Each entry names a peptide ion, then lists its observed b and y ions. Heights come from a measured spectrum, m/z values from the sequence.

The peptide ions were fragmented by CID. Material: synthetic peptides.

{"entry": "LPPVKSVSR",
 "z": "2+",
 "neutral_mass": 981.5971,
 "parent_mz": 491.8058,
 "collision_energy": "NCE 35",
 "mz": [211.144, 262.151, 308.197, 361.219, 386.737, 407.265, 435.264, 448.251, 535.360, 576.346, 675.415, 721.461, 772.468, 869.520],
 "h": [120, 10, 10, 10, 400, 40, 999, 90, 20, 80, 50, 20, 789, 10],
 "ann": ["b2", "y2", "b3", "y3", "y7++", "b4", "y8++", "y4", "b5", "y5", "y6", "b7", "y7", "y8"]}

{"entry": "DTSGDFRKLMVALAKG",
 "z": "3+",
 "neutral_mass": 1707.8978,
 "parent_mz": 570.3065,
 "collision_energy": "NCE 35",
 "mz": [204.134, 217.082, 275.171, 345.204, 361.135, 388.255, 401.746, 454.217, 459.293, 465.794, 476.162, 510.759, 543.844, 558.361, 576.279, 617.379, 623.231, 625.814, 661.332, 674.892, 689.401, 703.403, 717.874, 746.919, 753.393, 779.332, 797.443, 802.486, 817.440, 907.427, 1020.511],
 "h": [37, 87, 50, 12, 25, 50, 25, 25, 175, 25, 75, 125, 150, 524, 25, 400, 37, 87, 75, 75, 212, 624, 175, 999, 212, 37, 62, 100, 150, 62, 25],
 "ann": ["y2", "b2", "y3", "y7++", "b4", "y4", "y8++", "b8++", "y5", "y9++", "b5", "b9++", "y10++", "y6", "b10++", "y11++", "b6", "b11++", "b12++", "y12++", "y7", "y13++", "b13++", "y14++", "b14++", "b7", "y15++", "y8", "b15++", "b8", "b9"]}

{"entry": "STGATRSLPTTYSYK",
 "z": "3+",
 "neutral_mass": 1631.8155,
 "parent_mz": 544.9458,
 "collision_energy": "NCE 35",
 "mz": [189.087, 387.709, 418.193, 430.213, 436.235, 486.759, 530.271, 560.271, 574.294, 658.846, 661.319, 662.331, 694.364, 722.875, 762.367, 773.399, 774.410, 859.420],
 "h": [70, 160, 10, 430, 10, 30, 10, 20, 10, 60, 30, 10, 50, 999, 20, 20, 160, 360],
 "ann": ["b2", "b8++", "b5", "y7++", "b9++", "b10++", "y9++", "y4", "b6", "y11++", "y5", "b13++", "y12++", "y13++", "y6", "y14++", "b8", "y7"]}

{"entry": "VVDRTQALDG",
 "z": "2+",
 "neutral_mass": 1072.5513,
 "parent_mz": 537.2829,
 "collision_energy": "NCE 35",
 "mz": [191.066, 199.144, 286.164, 304.150, 314.171, 375.187, 385.711, 438.215, 442.253, 470.272, 487.749, 499.767, 503.246, 571.320, 604.294, 699.378, 760.395, 770.416, 875.422, 883.500],
 "h": [190, 70, 20, 80, 20, 90, 100, 10, 330, 50, 40, 999, 30, 40, 40, 270, 20, 310, 210, 719],
 "ann": ["y2", "b2", "b5++", "y3", "b3", "y4", "b7++", "y8++", "b8++", "b4", "y9++", "b9++", "y5", "b5", "y6", "b6", "y7", "b7", "y8", "b8"]}

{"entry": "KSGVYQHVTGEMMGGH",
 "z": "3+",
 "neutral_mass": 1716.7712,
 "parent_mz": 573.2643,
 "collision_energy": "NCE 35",
 "mz": [213.098, 270.120, 372.224, 400.706, 401.160, 410.160, 450.240, 459.694, 500.764, 528.224, 529.275, 532.201, 535.287, 592.253, 593.796, 659.316, 661.243, 663.346, 673.784, 718.265, 723.319, 724.837, 751.829, 753.347, 781.858, 795.345, 800.405, 819.312, 918.381, 1055.440],
 "h": [10, 40, 20, 230, 130, 20, 320, 30, 170, 390, 100, 100, 50, 20, 50, 50, 30, 70, 70, 190, 30, 40, 170, 70, 90, 999, 190, 559, 90, 20],
 "ann": ["y2", "y3", "b4", "b7++", "y4", "y8++", "b8++", "y9++", "b9++", "y10++", "b10++", "y5", "b5", "y11++", "b11++", "b12++", "y6", "b6", "y12++", "y7", "y13++", "b13++", "y14++", "b14++", "b15++", "y15++", "b7", "y8", "y9", "y10"]}

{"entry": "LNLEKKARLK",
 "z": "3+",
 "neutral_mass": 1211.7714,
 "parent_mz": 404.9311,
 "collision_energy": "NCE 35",
 "mz": [228.134, 299.682, 308.219, 341.218, 363.729, 372.266, 399.248, 436.787, 470.261, 477.298, 487.335, 493.329, 533.840, 550.351, 615.430],
 "h": [150, 20, 50, 40, 50, 300, 230, 90, 90, 30, 70, 649, 50, 999, 50],
 "ann": ["b2", "b5++", "y5++", "b3", "b6++", "y6++", "b7++", "y7++", "b4", "b8++", "y4", "y8++", "b9++", "y9++", "y5"]}

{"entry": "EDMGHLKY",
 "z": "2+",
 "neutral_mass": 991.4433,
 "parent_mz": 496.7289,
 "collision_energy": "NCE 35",
 "mz": [182.081, 245.077, 280.663, 310.176, 374.694, 406.192, 423.260, 432.208, 560.319, 570.198, 617.341, 683.282, 748.381, 811.377],
 "h": [500, 83, 83, 333, 999, 333, 333, 166, 83, 166, 250, 250, 250, 416],
 "ann": ["y1", "b2", "y4++", "y2", "y6++", "b7++", "y3", "y7++", "y4", "b5", "y5", "b6", "y6", "b7"]}

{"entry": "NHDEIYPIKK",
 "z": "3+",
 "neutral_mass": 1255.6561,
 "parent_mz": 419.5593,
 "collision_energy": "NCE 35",
 "mz": [147.113, 243.176, 248.593, 252.109, 275.208, 324.708, 367.136, 381.250, 386.667, 388.292, 435.193, 445.771, 485.345, 496.179, 503.284, 571.814, 609.263, 648.408, 772.326],
 "h": [10, 260, 10, 30, 20, 170, 20, 100, 60, 50, 10, 20, 999, 160, 50, 30, 719, 100, 110],
 "ann": ["y1", "y4++", "b4++", "b2", "y2", "y5++", "b3", "y6++", "b6++", "y3", "b7++", "y7++", "y4", "b4", "y8++", "y9++", "b5", "y5", "b6"]}